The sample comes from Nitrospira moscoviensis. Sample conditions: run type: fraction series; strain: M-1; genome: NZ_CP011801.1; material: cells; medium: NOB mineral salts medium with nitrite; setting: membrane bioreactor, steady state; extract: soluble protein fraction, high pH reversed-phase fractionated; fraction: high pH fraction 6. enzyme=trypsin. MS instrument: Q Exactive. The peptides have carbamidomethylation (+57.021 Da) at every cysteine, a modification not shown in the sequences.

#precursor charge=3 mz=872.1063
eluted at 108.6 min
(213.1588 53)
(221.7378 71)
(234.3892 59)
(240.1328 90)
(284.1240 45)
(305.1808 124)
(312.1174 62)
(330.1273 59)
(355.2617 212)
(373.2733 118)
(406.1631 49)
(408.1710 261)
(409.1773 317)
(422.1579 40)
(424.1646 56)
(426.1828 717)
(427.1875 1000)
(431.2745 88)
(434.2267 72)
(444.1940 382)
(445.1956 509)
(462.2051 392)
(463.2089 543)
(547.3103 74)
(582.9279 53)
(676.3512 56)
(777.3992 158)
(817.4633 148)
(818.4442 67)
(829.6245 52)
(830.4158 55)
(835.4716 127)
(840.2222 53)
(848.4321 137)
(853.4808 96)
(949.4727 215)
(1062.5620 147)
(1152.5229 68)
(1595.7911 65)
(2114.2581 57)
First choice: EEALNFVADYLSSLITATEIESAK, strong
PTMs: none; Molecular formula: C116H184N26O42; Monoisotopic mass: 2613.3061 Da; Cleavages seen: 10 of 23; Protein: Uncharacterized protein (NITMOv2_0252, A0A0K2G6U1); Position in protein: 96-119; Protein's organism: Nitrospira moscoviensis
Assignments:
m/z 949.4727: y9
m/z 777.3992: y7
m/z 1062.5620: y10
m/z 848.4321: y8
m/z 305.1808: y3
m/z 547.3103: y5
m/z 434.2267: y4
m/z 1152.5229: b10
m/z 312.1174: b3-H2O
m/z 330.1273: b3
m/z 676.3512: y6
m/z 830.4158: y8-H2O